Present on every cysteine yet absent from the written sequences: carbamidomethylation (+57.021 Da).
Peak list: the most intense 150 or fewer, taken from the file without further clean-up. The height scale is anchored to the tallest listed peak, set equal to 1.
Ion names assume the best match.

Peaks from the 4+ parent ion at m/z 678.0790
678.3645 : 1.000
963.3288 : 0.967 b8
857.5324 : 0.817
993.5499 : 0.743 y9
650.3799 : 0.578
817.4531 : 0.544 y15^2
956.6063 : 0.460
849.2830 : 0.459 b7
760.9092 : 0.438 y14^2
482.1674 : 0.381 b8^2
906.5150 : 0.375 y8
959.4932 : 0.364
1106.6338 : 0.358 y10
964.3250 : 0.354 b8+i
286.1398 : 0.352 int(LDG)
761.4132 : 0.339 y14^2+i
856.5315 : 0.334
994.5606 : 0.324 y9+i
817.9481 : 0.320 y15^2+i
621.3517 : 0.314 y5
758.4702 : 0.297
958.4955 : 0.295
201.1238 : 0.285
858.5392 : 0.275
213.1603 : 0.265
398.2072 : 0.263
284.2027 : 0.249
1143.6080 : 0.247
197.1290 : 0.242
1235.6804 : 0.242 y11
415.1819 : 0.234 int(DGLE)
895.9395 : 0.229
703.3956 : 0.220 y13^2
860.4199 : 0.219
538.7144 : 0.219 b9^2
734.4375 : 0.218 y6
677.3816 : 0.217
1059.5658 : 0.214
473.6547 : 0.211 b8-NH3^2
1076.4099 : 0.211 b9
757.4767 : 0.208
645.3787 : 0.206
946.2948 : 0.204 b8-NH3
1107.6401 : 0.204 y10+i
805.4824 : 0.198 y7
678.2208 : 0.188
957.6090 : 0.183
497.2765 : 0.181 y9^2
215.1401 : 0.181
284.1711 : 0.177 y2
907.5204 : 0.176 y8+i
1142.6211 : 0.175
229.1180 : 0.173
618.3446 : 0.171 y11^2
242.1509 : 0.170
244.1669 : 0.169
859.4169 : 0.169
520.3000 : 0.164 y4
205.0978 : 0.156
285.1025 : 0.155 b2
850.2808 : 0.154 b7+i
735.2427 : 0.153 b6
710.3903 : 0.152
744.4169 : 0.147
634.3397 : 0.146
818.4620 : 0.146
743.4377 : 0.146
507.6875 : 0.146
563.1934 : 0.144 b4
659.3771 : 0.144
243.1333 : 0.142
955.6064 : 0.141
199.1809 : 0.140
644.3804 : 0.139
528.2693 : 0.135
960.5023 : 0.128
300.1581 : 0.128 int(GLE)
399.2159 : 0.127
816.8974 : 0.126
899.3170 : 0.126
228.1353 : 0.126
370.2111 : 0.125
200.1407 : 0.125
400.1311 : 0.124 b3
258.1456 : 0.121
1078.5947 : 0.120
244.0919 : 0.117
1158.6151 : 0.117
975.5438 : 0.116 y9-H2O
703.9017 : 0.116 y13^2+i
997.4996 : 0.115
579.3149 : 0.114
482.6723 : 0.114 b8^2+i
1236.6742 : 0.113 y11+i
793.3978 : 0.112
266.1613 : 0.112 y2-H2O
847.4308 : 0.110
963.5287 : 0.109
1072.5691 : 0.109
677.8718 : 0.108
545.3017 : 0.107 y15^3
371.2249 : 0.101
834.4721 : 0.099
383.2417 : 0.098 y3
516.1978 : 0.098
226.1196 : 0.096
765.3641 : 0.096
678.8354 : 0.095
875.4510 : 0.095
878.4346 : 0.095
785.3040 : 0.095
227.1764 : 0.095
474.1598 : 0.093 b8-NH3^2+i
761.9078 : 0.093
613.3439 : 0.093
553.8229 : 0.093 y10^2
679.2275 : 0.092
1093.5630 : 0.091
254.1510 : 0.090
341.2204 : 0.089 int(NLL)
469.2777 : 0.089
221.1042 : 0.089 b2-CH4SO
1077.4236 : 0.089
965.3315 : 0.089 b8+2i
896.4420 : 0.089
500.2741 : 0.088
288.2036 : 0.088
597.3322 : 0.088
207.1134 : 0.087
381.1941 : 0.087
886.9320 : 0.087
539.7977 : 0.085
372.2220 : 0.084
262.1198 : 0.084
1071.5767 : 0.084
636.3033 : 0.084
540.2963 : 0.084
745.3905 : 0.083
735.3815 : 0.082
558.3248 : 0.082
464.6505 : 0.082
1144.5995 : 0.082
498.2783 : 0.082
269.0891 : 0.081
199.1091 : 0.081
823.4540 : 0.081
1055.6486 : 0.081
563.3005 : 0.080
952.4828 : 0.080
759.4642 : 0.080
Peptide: M[Oxidation]HDYDGNNLLDGLELSTAITHVHK (confidence 99%)
Monoisotopic mass: 2708.2864 Da | Share of listed intensity explained: 41% | Bonds covered: 19 of 23 | Protein match: Multiple coagulation factor deficiency protein 2 (MCFD2, Q8NI22) | Organism: Homo sapiens | Residues the ladder does not order: M1-H2, D5-G6, G12-L13, H23-K24

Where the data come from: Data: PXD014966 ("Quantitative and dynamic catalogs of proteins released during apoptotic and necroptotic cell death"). The sample derives from Homo sapiens. Experimental condition: time: 1 h; method: label-free. Digestion protease: trypsin. Ions fragmented via HCD.